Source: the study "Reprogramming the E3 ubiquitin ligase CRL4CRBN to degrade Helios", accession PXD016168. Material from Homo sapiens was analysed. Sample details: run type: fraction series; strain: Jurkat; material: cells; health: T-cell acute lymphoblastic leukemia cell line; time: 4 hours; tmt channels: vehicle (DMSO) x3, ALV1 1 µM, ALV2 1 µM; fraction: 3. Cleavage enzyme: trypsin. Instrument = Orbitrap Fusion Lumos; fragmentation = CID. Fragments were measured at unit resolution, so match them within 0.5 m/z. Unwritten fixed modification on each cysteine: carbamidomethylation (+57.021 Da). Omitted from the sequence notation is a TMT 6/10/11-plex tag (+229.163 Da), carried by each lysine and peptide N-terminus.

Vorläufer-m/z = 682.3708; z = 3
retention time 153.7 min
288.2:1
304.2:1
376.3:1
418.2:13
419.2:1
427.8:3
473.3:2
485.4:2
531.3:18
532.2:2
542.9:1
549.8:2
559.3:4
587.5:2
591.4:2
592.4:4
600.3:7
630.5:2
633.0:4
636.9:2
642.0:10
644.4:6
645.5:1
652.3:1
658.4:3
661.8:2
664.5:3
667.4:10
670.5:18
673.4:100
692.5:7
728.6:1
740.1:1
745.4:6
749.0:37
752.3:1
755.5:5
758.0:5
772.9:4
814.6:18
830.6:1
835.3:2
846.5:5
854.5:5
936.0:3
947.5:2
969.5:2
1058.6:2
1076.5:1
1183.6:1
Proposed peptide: SELPVVDETTTLLNER (near certain, 99%)
Modified residues: only the fixed ones
Formula: C85[13C]4H150N21[15N]O32
Calculated monoisotopic mass: 2044.0891 Da
Precursor mass error: +0.7 ppm
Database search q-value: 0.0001
Protein: Metal transporter CNNM4 (CNNM4, Q6P4Q7)
Taxon: Homo sapiens
Precursor neutral mass: 2044.091 Da
Order taken from the database: S1-L3, P4-V5, D7-E8, N14-E15
Fragment annotation: 749.0 is b12-H2O++, 814.6 is b13++, 531.3 is y4+, 418.2 is y3+, 642.0 is b10-H2O++, 692.5 is b11-H2O++, 600.3 is b9++, 644.4 is y5+, 745.4 is y6+, 854.5 is b6+, 758.0 is b12++, 755.5 is b5+, 846.5 is y7+, 559.3 is b3+, 936.0 is b15++, 549.8 is b8++, 591.4 is b9-H2O++, 1058.6 is y9-H2O+, 947.5 is y8+, 532.2 is y4+ iso1, 645.5 is y5+ iso1, 419.2 is y3+ iso1